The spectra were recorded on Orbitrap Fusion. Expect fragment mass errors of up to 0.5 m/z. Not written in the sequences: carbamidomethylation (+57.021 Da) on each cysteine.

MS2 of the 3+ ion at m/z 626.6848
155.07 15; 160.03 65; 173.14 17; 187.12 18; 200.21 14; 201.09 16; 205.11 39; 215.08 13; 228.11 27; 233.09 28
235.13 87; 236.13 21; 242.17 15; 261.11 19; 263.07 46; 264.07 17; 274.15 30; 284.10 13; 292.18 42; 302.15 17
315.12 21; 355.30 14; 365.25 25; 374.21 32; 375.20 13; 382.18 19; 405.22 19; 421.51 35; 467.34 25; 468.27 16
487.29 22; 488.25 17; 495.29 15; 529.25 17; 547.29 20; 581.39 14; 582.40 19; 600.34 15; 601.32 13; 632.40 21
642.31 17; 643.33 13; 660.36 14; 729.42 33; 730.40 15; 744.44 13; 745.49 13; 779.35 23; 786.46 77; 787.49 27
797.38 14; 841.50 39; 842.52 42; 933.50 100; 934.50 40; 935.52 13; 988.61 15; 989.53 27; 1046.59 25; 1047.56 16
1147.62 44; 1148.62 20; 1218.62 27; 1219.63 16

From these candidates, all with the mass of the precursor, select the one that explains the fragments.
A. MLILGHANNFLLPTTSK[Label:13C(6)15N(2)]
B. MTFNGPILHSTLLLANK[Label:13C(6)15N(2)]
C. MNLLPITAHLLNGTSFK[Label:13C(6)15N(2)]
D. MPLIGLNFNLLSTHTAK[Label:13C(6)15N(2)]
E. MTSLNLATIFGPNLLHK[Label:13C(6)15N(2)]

Candidate E, MTSLNLATIFGPNLLHK[Label:13C(6)15N(2)]. The number of matched b and y ions is 2 for A, 4 for B, 5 for C, 2 for D and 15 for E.

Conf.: 0.99
Labelled peaks:
933.50 y8
786.46 y7
1147.62 y10
292.18 y2
934.50 y8 13C
205.11 a2
729.42 y6
274.15 y2-H2O or b5++
233.09 b2
787.49 y7 13C
1218.62 y11
365.25 y6++
467.34 y8++
1046.59 y9
632.40 y5
1148.62 y10 13C
547.29 b5 or b10++
405.22 y3
642.31 b6-H2O
529.25 b5-H2O
302.15 b3-H2O
1047.56 y9 13C
1219.63 y11 13C
155.07 y1
730.40 y6 13C
660.36 b6
215.08 b2-H2O